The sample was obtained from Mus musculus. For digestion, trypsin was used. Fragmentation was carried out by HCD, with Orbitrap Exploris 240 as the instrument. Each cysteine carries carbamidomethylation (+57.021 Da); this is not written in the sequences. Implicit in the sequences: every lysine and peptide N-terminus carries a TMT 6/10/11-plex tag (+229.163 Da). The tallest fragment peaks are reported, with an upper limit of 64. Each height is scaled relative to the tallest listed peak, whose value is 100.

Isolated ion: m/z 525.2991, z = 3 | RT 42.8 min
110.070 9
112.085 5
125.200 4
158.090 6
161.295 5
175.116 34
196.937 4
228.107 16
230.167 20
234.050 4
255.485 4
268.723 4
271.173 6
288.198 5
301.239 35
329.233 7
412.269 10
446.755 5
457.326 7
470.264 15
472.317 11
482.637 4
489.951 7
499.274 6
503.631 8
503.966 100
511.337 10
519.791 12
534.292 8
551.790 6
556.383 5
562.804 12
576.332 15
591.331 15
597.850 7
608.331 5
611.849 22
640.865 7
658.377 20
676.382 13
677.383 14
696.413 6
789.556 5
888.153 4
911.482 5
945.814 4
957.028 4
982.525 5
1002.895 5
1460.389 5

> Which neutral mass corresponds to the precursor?
1572.875 Da, where the mass equals 3 times (m/z − 1.00728).

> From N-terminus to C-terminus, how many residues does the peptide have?
Peptide length = 12 residues.

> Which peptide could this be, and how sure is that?
VM(ox)VANRGEIAIR
Certainty: 0.99
Alternatives: none

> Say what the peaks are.
112.085 [Imm-R-NH3], 158.090 [y1-NH3], 175.116 [y1], 230.167 [intact tag], 271.173 [y2-NH3], 288.198 [y2], 301.239 [a1], 329.233 [b1], 412.269 [b2-CH4SO], 472.317 [y4], 503.966 [prec-CH4SO+++], 511.337 [b3-CH4SO], 551.790 [b8++], 608.331 [b9++], 658.377 [y6], 696.413 [b5-CH4SO], 982.525 [y9-NH3]

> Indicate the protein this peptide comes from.
Pyruvate carboxylase, mitochondrial (Pc, Q05920), residues 40 to 51; the same sequence is also encoded elsewhere (other genes: 1).

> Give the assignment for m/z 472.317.
The peak at m/z 472.317 is assigned to y4, which represents the last 4 residues (IAIR), charge 1+.